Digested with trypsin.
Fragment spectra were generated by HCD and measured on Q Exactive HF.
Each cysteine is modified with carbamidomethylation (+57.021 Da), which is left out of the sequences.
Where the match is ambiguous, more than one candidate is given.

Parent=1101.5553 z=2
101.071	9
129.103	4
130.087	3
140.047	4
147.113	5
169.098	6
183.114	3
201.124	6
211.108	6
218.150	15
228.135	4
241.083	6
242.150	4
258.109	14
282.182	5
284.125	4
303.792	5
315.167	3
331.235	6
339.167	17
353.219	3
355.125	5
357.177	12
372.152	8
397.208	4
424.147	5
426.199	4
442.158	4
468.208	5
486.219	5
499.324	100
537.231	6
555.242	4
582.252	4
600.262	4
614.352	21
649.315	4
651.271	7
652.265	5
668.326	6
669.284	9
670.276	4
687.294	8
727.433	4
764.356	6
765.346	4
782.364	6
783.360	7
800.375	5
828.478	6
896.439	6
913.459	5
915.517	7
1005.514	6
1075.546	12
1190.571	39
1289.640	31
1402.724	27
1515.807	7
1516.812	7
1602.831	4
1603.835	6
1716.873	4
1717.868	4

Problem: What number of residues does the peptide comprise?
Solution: Number of residues: 20.

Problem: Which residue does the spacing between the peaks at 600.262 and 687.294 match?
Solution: Observed difference: 87.032. Matching residue: serine (S). Residue mass: 87.032.

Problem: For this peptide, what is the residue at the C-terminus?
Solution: Lysine (K).

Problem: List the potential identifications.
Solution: EVQENSLLVDCSTIDPAIAK (almost certain)

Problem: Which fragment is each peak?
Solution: 101.071 -> imm(Q), 129.103 -> y1-H2O, 130.087 -> y1-NH3, 147.113 -> y1, 169.098 -> internal-PA, 201.124 -> a2, 211.108 -> b2-H2O, 218.150 -> y2, 228.135 -> internal-VQ, 258.109 -> internal-QE, 282.182 -> internal-PAI, 284.125 -> internal-DPA, 315.167 -> internal-NSL, 331.235 -> y3, 339.167 -> b3-H2O, 353.219 -> internal-PAIA, 357.177 -> b3, 372.152 -> internal-QEN, 397.208 -> internal-IDPA, 468.208 -> b4-H2O, 486.219 -> b4, 499.324 -> y5, 582.252 -> b5-H2O, 600.262 -> b5, 614.352 -> y6, 669.284 -> b6-H2O, 670.276 -> b6-NH3, 687.294 -> b6, 727.433 -> y7, 782.364 -> b7-H2O, 783.360 -> b7-NH3, 800.375 -> b7, 828.478 -> y8, 896.439 -> b8-NH3, 913.459 -> b8, 915.517 -> y9, 1075.546 -> y10, 1190.571 -> y11, 1289.640 -> y12, 1402.724 -> y13, 1515.807 -> y14, 1516.812 -> y14 isotope, 1602.831 -> y15, 1603.835 -> y15 isotope, 1716.873 -> y16, 1717.868 -> y16 isotope

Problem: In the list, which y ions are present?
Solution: y1, y2, y3, y5, y6, y7, y8, y9, y10, y11, y12, y13, y14, y15 and y16.

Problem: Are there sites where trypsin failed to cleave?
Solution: None present.